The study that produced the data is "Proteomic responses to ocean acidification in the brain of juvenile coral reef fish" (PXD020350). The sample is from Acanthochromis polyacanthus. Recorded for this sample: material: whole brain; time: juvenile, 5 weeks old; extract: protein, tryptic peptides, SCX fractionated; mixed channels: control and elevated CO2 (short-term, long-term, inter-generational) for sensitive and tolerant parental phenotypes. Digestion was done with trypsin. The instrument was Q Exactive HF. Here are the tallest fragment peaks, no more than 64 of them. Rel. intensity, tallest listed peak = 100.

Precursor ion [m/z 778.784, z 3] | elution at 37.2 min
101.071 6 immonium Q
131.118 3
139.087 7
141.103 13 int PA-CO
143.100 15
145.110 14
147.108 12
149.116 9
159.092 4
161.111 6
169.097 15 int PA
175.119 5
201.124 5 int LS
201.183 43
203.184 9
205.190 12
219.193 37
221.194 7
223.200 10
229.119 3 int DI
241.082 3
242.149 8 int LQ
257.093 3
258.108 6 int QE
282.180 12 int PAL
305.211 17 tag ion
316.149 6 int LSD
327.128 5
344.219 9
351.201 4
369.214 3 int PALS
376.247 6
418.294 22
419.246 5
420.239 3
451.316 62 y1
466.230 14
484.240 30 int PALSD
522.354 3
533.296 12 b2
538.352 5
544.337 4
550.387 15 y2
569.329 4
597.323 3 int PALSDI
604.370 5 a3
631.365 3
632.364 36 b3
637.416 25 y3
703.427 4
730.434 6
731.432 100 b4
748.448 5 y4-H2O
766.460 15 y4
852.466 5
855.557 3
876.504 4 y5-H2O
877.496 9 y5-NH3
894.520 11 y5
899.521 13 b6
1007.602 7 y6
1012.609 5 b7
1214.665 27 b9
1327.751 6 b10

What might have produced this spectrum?
[iTRAQ8plex]-NNVVPALSDILQESVK[iTRAQ8plex] [99%]

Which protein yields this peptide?
V-type proton ATPase subunit H (A0A3Q1FTU1), residues 259 to 274 (other genes whose proteins hold it: 1).

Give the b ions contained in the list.
b2, b3, b4, b6, b7, b9 and b10.